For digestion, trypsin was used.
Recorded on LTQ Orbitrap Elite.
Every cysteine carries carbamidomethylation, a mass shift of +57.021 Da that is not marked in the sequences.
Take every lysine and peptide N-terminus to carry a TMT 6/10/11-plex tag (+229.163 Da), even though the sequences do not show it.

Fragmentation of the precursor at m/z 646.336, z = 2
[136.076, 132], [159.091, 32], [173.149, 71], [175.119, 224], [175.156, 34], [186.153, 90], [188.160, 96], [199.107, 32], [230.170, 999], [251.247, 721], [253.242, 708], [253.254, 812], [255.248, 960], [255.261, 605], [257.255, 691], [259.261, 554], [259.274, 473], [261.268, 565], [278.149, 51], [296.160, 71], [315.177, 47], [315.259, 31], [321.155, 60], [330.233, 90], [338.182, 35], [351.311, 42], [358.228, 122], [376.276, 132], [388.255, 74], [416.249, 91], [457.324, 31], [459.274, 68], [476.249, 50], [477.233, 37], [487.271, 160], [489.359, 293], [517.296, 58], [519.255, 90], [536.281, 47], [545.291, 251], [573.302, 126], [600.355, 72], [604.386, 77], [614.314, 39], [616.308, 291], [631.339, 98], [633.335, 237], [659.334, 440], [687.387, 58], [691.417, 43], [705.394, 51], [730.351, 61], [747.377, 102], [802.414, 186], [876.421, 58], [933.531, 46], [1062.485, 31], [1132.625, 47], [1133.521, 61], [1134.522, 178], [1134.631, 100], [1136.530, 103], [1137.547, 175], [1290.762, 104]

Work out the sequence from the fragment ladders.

With m/z 646.336 and charge 2+, the precursor has a neutral mass of 1290.657 Da.

Reading from the C-terminal end, the y series starts at water plus a proton (19.018):
y1 175.119: +156.101 = R
y2 338.182: +163.063 = Y
y4 536.281: +198.099 = perhaps P + T (order unknown)
y5 633.335: +97.054 = P
y6 747.377: +114.042 = N
y7 876.421: +129.044 = E
Subtract the last y ion from the whole peptide (MH+): 415.24 = W with the terminal +229.16

b series, read from the N-terminus, beginning at a proton (1.007):
b1 416.249: +415.242 = W with the terminal +229.16
b2 545.291: +129.042 = E
b3 659.334: +114.043 = N

Combined: WENP[198.099]YR. These steps give only the mass of each gap.

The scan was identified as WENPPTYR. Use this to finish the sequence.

Gap 198.099 -> PT (198.100)
The whole peptide comes to 1290.656 Da, against 1290.657 measured.

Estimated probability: 0.99
Annotated peaks: 175.12 (y1 +R), 338.18 (y2 +Y), 536.28 (y4 +PT), 633.34 (y5 +P), 747.38 (y6 +N), 876.42 (y7 +E), 416.25 (b1 +W), 545.29 (b2 +E), 659.33 (b3 +N), 321.16 (y2-17), 519.26 (y4-17), 616.31 (y5-17), 730.35 (y6-17), 388.26 (a1), 517.30 (a2), 631.34 (a3), 136.08 (imm Y), 159.09 (imm W), 230.17 (cleaved tag)